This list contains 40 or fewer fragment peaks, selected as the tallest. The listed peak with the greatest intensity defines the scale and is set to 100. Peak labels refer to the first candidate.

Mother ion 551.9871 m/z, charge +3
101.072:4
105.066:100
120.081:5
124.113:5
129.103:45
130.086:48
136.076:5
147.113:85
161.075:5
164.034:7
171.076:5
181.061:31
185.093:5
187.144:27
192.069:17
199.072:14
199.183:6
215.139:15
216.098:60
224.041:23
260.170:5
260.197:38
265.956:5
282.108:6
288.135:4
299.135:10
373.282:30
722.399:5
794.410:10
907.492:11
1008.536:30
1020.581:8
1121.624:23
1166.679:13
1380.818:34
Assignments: 147.113 y1; 130.086 y1-NH3; 129.103 y1-H2O; 260.197 y2; 373.282 y3; 187.144 y3^2; 215.139 b2; 136.076 immonium Y; 120.081 immonium F
Best hit: TITRWAGYFKGILK (good)
Monoisotopic mass: 1652.9402 Da; Matched intensity: 40%; Bond coverage: 4 of 13; Protein match: Locillomycin synthase A (locA, W6AYX1); Protein positions: 530-543; Stretches of unproven order: T1-I2, T3-G11

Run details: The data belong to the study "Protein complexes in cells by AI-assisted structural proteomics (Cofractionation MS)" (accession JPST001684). Sampled organism(s): Bacillus subtilis subsp. subtilis str. 168. Conditions of this sample: strain: 168. Protease for the digest: trypsin. Acquisition instrument: Q Exactive.